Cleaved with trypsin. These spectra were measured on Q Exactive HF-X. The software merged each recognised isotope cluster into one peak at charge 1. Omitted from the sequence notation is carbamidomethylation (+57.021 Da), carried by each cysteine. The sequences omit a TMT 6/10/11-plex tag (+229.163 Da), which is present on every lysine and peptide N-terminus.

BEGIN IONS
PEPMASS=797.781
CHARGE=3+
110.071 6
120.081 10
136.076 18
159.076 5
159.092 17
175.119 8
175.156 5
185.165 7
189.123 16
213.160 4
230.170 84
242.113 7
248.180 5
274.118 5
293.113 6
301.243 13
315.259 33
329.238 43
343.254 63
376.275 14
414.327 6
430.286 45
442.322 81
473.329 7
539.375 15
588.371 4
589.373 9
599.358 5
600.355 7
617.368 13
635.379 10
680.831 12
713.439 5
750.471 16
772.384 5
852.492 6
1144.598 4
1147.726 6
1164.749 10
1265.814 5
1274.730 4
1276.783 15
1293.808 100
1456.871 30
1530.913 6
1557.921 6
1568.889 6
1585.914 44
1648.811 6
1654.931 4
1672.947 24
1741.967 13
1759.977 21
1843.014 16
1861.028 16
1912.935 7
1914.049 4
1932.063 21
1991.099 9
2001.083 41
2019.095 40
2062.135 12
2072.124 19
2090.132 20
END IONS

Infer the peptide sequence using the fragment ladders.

The precursor ion at m/z 797.781 carries charge 3+, so its neutral mass is 2390.321 Da.

For the b series, read from the N-terminus and start from a proton (1.007):
b1 329.238: +328.231 = V with the terminal +229.16
b2 442.322: +113.084 = L/I
b3 539.375: +97.053 = P
b5 750.471: +211.096 = perhaps N + P (order unknown)
b7 1293.808: +543.337 = perhaps K(+229.16) + W (order unknown)
b8 1456.871: +163.063 = Y
b9 1585.914: +129.043 = E
b10 1672.947: +87.033 = S
b11 1759.977: +87.030 = S
b12 1861.028: +101.051 = T
b13 1932.063: +71.035 = A
b14 2019.095: +87.032 = S
b15 2090.132: +71.037 = A
MH+ minus water minus the last b ion: 283.19 = a gap that this step does not resolve

These singly charged ions give only part of the sequence: VLP[211.096][543.337]YESSTASA[283.19]. Leu and Ile weigh the same, so both are written L.

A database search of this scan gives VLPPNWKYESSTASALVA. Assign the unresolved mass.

PN weighs 211.096, for the gap of 211.096.
WK[+229.1629] weighs 543.337, for the gap of 543.337.
LVA weighs 283.190, for the gap of 283.19.
Peptide mass: 2390.325 Da (calculated).

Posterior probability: 99%
Labelled peaks: 189.12 y2 +VA; 329.24 b1 +V; 442.32 b2 +L; 539.38 b3 +P; 750.47 b5 +PN; 1293.81 b7 +WK; 1456.87 b8 +Y; 1585.91 b9 +E; 1672.95 b10 +S; 1759.98 b11 +S; 1861.03 b12 +T; 1932.06 b13 +A; 2019.10 b14 +S; 2090.13 b15 +A; 1276.78 b7-NH3; 1568.89 b9-NH3; 1654.93 b10-H2O; 1741.97 b11-H2O; 1843.01 b12-H2O; 1914.05 b13-H2O; 2001.08 b14-H2O; 2072.12 b15-H2O; 301.24 a1; 414.33 a2; 1265.81 a7; 1557.92 a9; 1991.10 a14; 2062.14 a15; 159.08 internal-AS; 185.17 internal-LV-CO; 213.16 internal-LV; 293.11 internal-YE; 852.49 internal-PPNWK; 136.08 Y immonium; 159.09 W immonium; 230.17 intact tag